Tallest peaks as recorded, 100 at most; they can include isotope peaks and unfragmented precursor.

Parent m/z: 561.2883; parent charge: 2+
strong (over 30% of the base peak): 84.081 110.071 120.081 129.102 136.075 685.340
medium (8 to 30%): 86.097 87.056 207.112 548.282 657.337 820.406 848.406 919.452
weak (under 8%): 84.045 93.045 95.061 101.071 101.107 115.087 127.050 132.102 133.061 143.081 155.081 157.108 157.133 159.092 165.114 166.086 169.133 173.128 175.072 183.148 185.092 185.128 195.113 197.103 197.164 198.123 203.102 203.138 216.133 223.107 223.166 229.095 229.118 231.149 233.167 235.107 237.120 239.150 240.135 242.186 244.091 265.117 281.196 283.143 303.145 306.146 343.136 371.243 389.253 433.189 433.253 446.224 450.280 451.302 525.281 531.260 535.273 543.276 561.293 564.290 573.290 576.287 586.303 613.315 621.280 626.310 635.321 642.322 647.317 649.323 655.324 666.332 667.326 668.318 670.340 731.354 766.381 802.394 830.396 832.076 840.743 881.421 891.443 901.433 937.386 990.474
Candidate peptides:
1. RYIDHYAAI	almost certain
Elemental formula: C52H76N14O14; Mass error: -4.0 ppm; Bond coverage: 6 of 8; Taxon: Homo sapiens; Observed mass: 1120.562 Da; Order taken from the database: R1-I3
Ion assignments:
m/z 86.10: Imm-L/I
m/z 110.07: Imm-H
m/z 115.09: internal AA-CO
m/z 132.10: y1
m/z 136.08: Imm-Y
m/z 143.08: internal AA
m/z 185.13: y2-H2O
m/z 203.14: y2
m/z 207.11: internal YA-CO
m/z 229.12: internal ID
m/z 235.11: internal YA
m/z 303.15: b2-NH3
m/z 306.15: internal YAA
m/z 433.25: b3
m/z 531.26: b4-NH3
m/z 548.28: b4
m/z 561.29: precursor++
m/z 667.33: b5-H2O
m/z 668.32: b5-NH3
m/z 685.34: b5
m/z 820.41: a6
m/z 830.40: b6-H2O
m/z 848.41: b6
m/z 891.44: a7
m/z 901.43: b7-H2O
m/z 919.45: b7
m/z 990.47: b8

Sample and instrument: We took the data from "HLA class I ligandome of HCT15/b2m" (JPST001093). Organism of origin: Homo sapiens. Data were acquired on peptides that had not been treated with a protease. MS/MS acquired on Q Exactive.